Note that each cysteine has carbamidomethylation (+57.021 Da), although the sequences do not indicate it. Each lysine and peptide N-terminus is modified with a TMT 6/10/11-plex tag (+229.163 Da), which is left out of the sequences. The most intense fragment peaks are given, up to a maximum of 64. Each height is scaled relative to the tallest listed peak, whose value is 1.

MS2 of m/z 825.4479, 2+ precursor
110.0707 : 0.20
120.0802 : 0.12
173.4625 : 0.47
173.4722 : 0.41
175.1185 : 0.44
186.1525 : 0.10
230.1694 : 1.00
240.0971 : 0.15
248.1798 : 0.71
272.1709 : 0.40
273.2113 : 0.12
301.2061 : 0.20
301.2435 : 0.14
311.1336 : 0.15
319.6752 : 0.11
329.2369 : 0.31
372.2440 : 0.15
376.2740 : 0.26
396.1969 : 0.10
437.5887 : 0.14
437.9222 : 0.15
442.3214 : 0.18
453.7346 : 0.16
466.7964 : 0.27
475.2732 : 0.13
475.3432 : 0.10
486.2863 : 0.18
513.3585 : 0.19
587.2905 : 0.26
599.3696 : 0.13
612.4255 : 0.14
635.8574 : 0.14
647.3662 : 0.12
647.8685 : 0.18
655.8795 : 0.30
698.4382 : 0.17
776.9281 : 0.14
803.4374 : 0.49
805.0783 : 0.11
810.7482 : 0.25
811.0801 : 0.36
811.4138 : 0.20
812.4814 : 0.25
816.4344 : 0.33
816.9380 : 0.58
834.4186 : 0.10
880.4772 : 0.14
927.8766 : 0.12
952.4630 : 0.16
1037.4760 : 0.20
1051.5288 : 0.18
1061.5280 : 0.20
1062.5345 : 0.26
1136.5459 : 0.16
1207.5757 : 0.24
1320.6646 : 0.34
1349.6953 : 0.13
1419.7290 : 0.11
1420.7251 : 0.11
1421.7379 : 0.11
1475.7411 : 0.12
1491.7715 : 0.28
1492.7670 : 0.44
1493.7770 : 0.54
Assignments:
- y1, 175.12
- y7, 952.46
- y8, 1051.53
- y11, 1349.70
- b1, 301.21
- b2, 372.24
- b3, 486.29
- b4, 599.37
- b5, 698.44
- b6, 812.48
- b7 2+, 475.27
- a1, 273.21
- precursor-NH3 2+, 816.94
- immonium H, 110.07
- tag ion, 230.17
Leading candidate: AANIVNHYYSIR (confidence 0.99)
Mods: only the fixed ones
Formula: C72[13C]4H117N20[15N]O20
Calculated mass: 1648.8888 Da
Precursor mass error: -4.6 ppm
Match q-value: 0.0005
Source protein: UDP-N-acetylglucosamine diphosphorylase (CTHT_0058610, G0SCW5)
Position in protein: 335-346
Protein's organism: Chaetomium thermophilum

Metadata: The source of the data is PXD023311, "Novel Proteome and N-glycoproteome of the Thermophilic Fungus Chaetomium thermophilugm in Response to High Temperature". Species sampled: Thermochaetoides thermophila. The sample: strain: CGMCC 3.17990; material: mycelium; medium: CCM medium; time: 3 days growth; temperature: 30, 50 and 55 °C mixed in one TMT set; fraction: 11. Peptides were generated by digestion with trypsin. Which instrument and fragmentation? Q Exactive Plus and HCD.